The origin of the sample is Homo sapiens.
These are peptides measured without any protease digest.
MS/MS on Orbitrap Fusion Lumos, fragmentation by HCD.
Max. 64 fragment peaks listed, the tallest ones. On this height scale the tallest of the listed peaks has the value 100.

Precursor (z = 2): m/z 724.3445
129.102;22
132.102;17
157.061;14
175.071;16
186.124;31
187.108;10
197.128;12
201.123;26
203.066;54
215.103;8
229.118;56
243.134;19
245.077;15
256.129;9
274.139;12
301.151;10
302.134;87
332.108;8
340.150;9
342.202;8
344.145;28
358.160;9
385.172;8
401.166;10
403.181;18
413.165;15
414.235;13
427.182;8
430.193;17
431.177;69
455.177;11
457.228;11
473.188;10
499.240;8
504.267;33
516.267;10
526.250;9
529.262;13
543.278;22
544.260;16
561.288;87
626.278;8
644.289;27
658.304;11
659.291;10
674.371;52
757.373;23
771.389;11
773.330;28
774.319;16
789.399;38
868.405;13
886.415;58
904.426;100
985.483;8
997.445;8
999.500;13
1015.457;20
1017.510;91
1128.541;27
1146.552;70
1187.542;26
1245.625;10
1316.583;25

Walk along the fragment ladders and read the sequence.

The neutral mass of the precursor (m/z 724.3445, 2+) is 1446.674 Da.

y ions, from the C-terminus, starting at water plus a proton (19.018):
y1 132.102: +113.084 = L/I
y? 504.267: +372.165 = possibly W + W
y? 561.288: +57.021 = G
y? 674.371: +113.083 = L/I
y? 789.399: +115.028 = D
y? 904.426: +115.027 = D
y? 1017.510: +113.084 = L/I
y? 1146.552: +129.042 = E
y? 1245.625: +99.073 = V
Mass difference, last y ion to MH+: 202.06 = a gap consistent with D + S

b series, read from the N-terminus, beginning at a proton (1.007):
b2 203.066: +202.059 = a gap consistent with A + M, or C + V, or D + S
b3 302.134: +99.068 = V
b4 431.177: +129.043 = E
b5 544.260: +113.083 = L/I
b6 659.291: +115.031 = D
b7 774.319: +115.028 = D
b? 1187.542: +413.223 = an unread stretch
b? 1316.583: +129.041 = E
Going from the last b ion to the whole peptide (MH+ minus water): 113.09 = L/I

Given the precursor mass, the b ion at 1187.542 and the y ion at 504.267 break bonds that are 243.12 apart: a gap consistent with D + K, or G + W, or R + S

That gives <gap 202.059>VELDDLG<gap 243.12>EL; these steps do not settle the rest. L = Leu or Ile.

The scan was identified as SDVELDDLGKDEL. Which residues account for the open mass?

202.059: SD, 202.059 by calculation
243.12: KD, 243.122 by calculation
Peptide mass: 1446.673 Da (calculated).

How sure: high, 99%
Interpreted peaks: 132.102 y1; 175.071 a2; 186.124 int(GK); 187.108 int(DV-CO); 201.123 int(VE-CO); 203.066 b2; 215.103 int(DV); 229.118 int(VE); 243.134 y2-H2O; 245.077 int(DE); 274.139 a3; 301.151 int(GKD); 302.134 b3; 342.202 int(VEL); 344.145 int(DVE); 358.160 y3-H2O; 401.166 int(DDLG); 403.181 a4; 413.165 b4-H2O; 414.235 int(DLGK); 430.193 int(GKDE); 431.177 b4; 457.228 int(DVEL); 473.188 int(ELDD); 504.267 y4; 516.267 a5; 526.250 b5-H2O; 543.278 y5-H2O; 544.260 b5; 561.288 y5; 659.291 b6; 674.371 y6; 771.389 y7-H2O; 774.319 b7; 789.399 y7; 886.415 y8-H2O; 904.426 y8; 999.500 y9-H2O; 1017.510 y9; 1128.541 y10-H2O; 1146.552 y10; 1187.542 b11; 1245.625 y11; 1316.583 b12